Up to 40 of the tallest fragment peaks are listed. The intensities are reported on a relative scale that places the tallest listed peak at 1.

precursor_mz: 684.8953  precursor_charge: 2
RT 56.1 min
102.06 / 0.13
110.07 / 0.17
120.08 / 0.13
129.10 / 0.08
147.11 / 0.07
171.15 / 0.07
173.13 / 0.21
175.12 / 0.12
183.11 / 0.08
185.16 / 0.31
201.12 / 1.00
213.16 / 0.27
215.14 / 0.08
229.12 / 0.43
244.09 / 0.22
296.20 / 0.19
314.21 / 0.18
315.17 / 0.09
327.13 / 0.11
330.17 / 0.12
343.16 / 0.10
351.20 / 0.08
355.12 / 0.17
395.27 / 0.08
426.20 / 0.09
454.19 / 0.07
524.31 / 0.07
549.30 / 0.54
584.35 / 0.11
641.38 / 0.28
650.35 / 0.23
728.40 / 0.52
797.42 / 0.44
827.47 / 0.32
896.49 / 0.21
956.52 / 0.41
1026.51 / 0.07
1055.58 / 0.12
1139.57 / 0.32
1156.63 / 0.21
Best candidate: LVTVEVSGPLAQR, 99%
Molecular formula: C60H105N17O19
Error: -0.9 ppm
Cleavages seen: 6 of 12
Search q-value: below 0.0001
Species: Myxococcus xanthus
Fragment ions:
102.06 / 0.13 imm E
110.07 / 0.17 ?
120.08 / 0.13 ?
129.10 / 0.08 ?
147.11 / 0.07 ?
171.15 / 0.07 ?
173.13 / 0.21 ?
175.12 / 0.12 y(1)
183.11 / 0.08 ?
185.16 / 0.31 a(2)
201.12 / 1.00 ?
213.16 / 0.27 b(2)
215.14 / 0.08 ?
229.12 / 0.43 ?
244.09 / 0.22 ?
296.20 / 0.19 b(3)-H2O
314.21 / 0.18 b(3)
315.17 / 0.09 ?
327.13 / 0.11 ?
330.17 / 0.12 int. TVE
343.16 / 0.10 ?
351.20 / 0.08 ?
355.12 / 0.17 ?
395.27 / 0.08 b(4)-H2O
426.20 / 0.09 ?
454.19 / 0.07 ?
524.31 / 0.07 b(5)-H2O
549.30 / 0.54 ?
584.35 / 0.11 y(5)
641.38 / 0.28 ?
650.35 / 0.23 ?
728.40 / 0.52 ?
797.42 / 0.44 ?
827.47 / 0.32 y(8)
896.49 / 0.21 ?
956.52 / 0.41 y(9)
1026.51 / 0.07 ?
1055.58 / 0.12 y(10)
1139.57 / 0.32 ?
1156.63 / 0.21 y(11)

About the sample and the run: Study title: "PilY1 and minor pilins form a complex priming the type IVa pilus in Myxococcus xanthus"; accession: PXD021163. Species sampled: Myxococcus xanthus DK 1622. Cells lysed in 2% SLS at 95 °C, reduced (TCEP), alkylated (iodoacetamide), acetone precipitated, trypsin digested, C18 desalted; nanoLC C18 120 min gradient on Q Exactive Plus, data-dependent MS/MS, label-free quantification (iBAQ). Peptides were generated by digestion with trypsin.